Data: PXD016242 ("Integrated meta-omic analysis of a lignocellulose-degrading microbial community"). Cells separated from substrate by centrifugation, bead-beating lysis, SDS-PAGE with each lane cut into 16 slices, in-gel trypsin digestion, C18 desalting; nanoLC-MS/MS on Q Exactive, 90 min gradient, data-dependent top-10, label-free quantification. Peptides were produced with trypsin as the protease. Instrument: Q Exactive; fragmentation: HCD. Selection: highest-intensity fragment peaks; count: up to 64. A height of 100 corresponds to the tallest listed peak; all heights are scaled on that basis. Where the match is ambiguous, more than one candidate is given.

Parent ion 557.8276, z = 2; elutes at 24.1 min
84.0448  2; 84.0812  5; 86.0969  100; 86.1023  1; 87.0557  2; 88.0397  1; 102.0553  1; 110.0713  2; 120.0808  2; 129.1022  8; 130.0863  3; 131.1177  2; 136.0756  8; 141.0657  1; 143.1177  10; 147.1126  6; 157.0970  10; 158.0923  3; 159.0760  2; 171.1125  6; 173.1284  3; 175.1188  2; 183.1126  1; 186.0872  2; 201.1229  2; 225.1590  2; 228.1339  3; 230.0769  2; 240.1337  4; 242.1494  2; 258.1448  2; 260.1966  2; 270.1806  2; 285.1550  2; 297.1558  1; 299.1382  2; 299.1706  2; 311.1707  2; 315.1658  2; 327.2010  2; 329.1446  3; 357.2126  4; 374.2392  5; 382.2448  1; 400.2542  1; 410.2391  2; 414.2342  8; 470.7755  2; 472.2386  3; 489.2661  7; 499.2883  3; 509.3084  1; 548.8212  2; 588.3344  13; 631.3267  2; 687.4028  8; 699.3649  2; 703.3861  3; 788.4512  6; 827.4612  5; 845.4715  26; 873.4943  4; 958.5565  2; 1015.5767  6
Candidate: VGIGTVVDNIK [high, 99%]
Theoretical neutral mass: 1113.6394 Da
Error: +1.1 ppm
Intensity explained: 84%
Bonds covered: 10 of 10
Taxon: Acetivibrio thermocellus
Order not fixed by the main ion series: none
Explained peaks: 86.0969 [immonium L/I], 845.4715 [y(8)], 588.3344 [y(5)], 143.1177 [int. GI-28], 157.0970 [b(2)], 414.2342 [y(8)-18^2], 129.1022 [a(2)], 687.4028 [y(6)], 489.2661 [y(4)], 1015.5767 [y(10)], 147.1126 [y(1)], 788.4512 [y(7)], 171.1125 [int. GI], 374.2392 [y(3)], 84.0812 [immonium K-17], 827.4612 [y(8)-18], 240.1337 [int. GTV-18], 357.2126 [y(3)-17], 130.0863 [y(1)-17], 329.1446 [int. VDN], 499.2883 [y(10)-18^2], 173.1284 [int. TV-28], 472.2386 [y(4)-17], 228.1339 [int. NI], 87.0557 [immonium N], 260.1966 [y(2)], 958.5565 [y(9)], 470.7755 [y(9)-18^2], 548.8212 [precursor-18^2], 410.2391 [b(5)-18], 230.0769 [int. DN], 270.1806 [b(3)], 327.2010 [b(4)], 201.1229 [int. TV], 258.1448 [int. GTV], 159.0760 [int. GT], 141.0657 [int. GT-18], 509.3084 [b(6)-18], 183.1126 [int. TV-18], 88.0397 [immonium D]